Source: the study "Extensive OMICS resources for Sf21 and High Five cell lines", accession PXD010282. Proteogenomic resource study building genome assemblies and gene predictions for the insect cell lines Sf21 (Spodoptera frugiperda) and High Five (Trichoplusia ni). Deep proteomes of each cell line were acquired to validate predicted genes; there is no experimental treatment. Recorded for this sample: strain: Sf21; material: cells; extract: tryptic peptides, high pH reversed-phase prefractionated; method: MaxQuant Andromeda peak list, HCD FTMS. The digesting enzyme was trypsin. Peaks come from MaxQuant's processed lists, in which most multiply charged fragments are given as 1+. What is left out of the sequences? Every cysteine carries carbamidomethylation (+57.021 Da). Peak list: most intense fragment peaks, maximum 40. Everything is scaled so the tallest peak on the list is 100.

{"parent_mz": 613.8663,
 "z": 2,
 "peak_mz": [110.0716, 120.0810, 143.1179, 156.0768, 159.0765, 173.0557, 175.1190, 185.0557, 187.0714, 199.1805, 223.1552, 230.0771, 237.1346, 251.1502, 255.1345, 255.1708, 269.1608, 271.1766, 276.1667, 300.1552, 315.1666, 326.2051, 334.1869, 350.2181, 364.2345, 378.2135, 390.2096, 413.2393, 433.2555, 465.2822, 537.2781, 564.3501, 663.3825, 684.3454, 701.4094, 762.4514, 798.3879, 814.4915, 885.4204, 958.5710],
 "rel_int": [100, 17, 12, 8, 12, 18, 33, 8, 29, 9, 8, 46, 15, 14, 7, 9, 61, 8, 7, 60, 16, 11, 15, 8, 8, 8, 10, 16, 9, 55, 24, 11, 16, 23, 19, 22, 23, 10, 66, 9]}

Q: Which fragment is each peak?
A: 110.0716 Imm-H, 269.1608 y2, 300.1552 b3, 465.2822 y4, 187.0714 b2, 762.4514 b7, 701.4094 y6, 413.2393 b4, 663.3825 b6, 237.1346 HV internal, 334.1869 HVP internal, 251.1502 y2-H2O, 159.0765 a2, 564.3501 y5, 814.4915 y7, 433.2555 HVPV internal, 958.5710 b9, 364.2345 LLH internal, 350.2181 y3-H2O

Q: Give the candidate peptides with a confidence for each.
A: DALLLHVPVHI (confidence 0.99)